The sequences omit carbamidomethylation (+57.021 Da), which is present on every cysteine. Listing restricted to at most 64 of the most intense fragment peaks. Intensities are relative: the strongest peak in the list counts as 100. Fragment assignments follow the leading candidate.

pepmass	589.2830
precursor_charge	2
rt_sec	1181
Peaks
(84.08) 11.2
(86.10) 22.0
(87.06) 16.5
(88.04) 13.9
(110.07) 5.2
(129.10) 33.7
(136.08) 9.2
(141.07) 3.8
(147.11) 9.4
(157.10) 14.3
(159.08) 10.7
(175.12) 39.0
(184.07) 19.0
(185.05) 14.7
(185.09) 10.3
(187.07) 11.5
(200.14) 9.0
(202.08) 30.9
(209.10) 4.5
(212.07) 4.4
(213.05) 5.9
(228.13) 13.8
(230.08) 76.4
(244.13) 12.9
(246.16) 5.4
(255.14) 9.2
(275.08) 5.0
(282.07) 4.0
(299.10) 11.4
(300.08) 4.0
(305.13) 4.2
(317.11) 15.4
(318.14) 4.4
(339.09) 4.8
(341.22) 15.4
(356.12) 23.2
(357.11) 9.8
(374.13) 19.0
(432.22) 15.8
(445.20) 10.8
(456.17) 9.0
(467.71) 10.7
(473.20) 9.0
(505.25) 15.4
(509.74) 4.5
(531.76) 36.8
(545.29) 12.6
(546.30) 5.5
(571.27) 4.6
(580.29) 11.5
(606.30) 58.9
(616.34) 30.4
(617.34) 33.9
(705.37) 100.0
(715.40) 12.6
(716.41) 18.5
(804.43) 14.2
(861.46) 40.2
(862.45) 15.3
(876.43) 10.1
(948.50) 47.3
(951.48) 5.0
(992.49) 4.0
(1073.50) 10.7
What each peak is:
mz,ion
175.12,y1 +R
246.16,y2 +A
505.25,y4 +CV
606.30,y5 +T
705.37,y6 +V
804.43,y7 +V
861.46,y8 +G
948.50,y9 +S
230.08,b2 +ND
317.11,b3 +S
374.13,b4 +G
473.20,b5 +V
212.07,b2-H2O
213.05,b2-NH3
299.10,b3-H2O
300.08,b3-NH3
356.12,b4-H2O
357.11,b4-NH3
456.17,b5-NH3
87.06,a1
202.08,a2
445.20,a5
580.29,prec-H2O++
129.10,internal-GV-CO
157.10,internal-GV
244.13,internal-SGV
88.04,imm(D)
Hits: {"NDSGVVTCVAR": "high"}
Modified residues: only the fixed ones
Formula: C46H80N16O18S
Theoretical neutral mass: 1176.5557 Da
Mass error: -3.6 ppm
Bonds covered: 8 of 10
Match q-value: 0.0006
Organism: Psylliodes chrysocephalus
Precursor neutral mass: 1176.551 Da
Order not fixed by the main ion series: N1-D2, C8-V9

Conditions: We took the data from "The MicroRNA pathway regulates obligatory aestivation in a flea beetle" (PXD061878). The biological material was derived from Psylliodes chrysocephalus. The sample: material: whole body, adult females (pool of 4). The proteins had been digested by trypsin. The fragmentation method was HCD, and the measurements were made on Q Exactive.